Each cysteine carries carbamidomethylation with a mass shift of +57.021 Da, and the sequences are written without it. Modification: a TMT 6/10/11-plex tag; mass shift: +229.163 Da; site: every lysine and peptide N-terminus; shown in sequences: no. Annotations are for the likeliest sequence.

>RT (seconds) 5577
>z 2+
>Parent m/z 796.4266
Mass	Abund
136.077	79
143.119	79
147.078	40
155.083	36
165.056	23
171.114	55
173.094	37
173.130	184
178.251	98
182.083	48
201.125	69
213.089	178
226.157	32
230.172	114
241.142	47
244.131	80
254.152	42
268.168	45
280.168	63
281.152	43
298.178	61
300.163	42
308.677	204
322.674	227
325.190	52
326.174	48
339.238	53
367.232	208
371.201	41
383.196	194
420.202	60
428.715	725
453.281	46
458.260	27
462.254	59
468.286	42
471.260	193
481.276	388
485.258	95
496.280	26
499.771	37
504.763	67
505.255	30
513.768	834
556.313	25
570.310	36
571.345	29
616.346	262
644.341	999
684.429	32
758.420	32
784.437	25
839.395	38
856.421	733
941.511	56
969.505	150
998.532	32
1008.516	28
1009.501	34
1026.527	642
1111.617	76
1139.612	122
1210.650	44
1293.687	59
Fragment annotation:
y1 182.083
y2 281.152
b1 367.232
b2 481.276
b3 644.341
b5 856.421
b6 969.505
b6++ 485.258
b7 1026.527
b7++ 513.768
b8 1139.612
b8++ 570.310
b9 1210.650
b5-NH3 839.395
b7-H2O 1008.516
b7-NH3 1009.501
b7-H2O++ 504.763
b7-NH3++ 505.255
b10-H2O 1293.687
a1 339.238
a2 453.281
a3 616.346
a6 941.511
a7 998.532
a8 1111.617
IG-CO internal 143.119
AT-H2O internal 155.083
IG internal 171.114
AT internal 173.094
TV-CO internal 173.130
TV internal 201.125
PD internal 213.089
PDI internal 326.174
PDIG internal 383.196
PDIGL internal 496.280
immonium Y 136.077
cleaved tag 230.172
Match: HNYPDIGLATVY, near certain
Mods: only the fixed ones
Formula: C71[13C]4H111N16[15N]O21
Monoisotopic mass: 1590.8245 Da
Precursor error: +8.9 ppm
Matched intensity: 72%
Bonds covered: 10 of 11
Protein match: Ferric uptake regulator, Fur family (Dhaf_2982, B8FYT2)
Taxon: Desulfitobacterium hafniense
Neutral mass: 1590.839 Da
Peptide ends: one end was not made by the enzyme
Residues whose order the peaks leave open: P4-D5

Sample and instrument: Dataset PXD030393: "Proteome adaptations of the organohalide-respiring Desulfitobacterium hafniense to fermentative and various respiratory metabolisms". Biological source: Desulfitobacterium hafniense DCB-2. Digestion enzyme: trypsin. Spectra from Orbitrap Fusion Lumos, fragmentation method HCD.